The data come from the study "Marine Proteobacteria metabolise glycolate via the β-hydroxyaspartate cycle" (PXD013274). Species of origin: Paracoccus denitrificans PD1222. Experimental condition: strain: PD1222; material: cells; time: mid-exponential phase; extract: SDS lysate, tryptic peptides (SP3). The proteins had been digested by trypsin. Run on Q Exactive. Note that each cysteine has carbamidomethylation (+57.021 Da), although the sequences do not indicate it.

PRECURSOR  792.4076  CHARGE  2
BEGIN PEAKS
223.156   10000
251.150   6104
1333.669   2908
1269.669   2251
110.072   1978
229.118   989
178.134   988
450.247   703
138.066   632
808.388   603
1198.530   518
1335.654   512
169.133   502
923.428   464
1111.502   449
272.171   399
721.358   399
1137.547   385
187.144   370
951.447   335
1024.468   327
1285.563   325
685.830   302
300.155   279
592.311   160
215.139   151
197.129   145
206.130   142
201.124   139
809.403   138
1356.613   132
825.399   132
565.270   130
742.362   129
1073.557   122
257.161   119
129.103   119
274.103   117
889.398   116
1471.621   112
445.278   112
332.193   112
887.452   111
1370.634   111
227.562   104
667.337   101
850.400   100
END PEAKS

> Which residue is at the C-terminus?
K = lysine.

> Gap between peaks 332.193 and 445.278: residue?
It works out to 113.085, which fits leucine or isoleucine (L/I) (residue mass 113.084).

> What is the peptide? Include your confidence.
HIPVSVTEEM(ox)IGQK
Confidence in the match: confident

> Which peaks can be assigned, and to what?
imm. H (110.072); y1-H2O (129.103); int PV-CO (169.133); int PV (197.129); int VT (201.124); a2 (223.156); b2 (251.150); y2-H2O (257.161); y3 (332.193); y4 (445.278); y5 (592.311); y12 2+ (667.337); y6 (721.358); y7 (850.400); y8-CH4SO (887.452); y8 (951.447); y10 (1137.547); y12-CH4SO (1269.669); y12 (1333.669)

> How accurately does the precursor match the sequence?
Calculation gives m/z 792.4085, hence an error of -1.2 ppm.